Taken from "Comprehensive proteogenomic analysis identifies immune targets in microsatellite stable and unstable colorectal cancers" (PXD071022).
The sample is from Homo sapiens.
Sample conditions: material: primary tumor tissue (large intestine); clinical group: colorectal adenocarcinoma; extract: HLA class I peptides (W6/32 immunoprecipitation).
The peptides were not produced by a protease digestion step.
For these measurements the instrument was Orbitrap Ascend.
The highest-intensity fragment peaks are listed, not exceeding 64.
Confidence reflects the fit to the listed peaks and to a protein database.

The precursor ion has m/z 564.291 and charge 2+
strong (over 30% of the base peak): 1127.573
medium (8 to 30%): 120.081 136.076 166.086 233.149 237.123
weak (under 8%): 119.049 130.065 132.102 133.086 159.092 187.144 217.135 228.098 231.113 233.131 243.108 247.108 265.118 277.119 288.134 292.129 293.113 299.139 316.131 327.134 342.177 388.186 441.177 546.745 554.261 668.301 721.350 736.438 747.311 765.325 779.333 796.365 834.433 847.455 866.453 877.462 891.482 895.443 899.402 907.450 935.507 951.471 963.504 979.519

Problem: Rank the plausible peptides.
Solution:
1. YYNINQVTL (confidence 99%)

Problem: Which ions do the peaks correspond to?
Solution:
y1	132.10
y2	233.15
b2	327.13
b3	441.18
b4	554.26
b5	668.30
b6	796.37
b6-NH3	779.33
a2	299.14
p	1127.57
imm Y	136.08

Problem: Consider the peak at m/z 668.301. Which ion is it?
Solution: It is b5 at m/z 668.301: the first 5 residues (YYNIN), charge 1+.

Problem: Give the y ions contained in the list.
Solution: y1 and y2.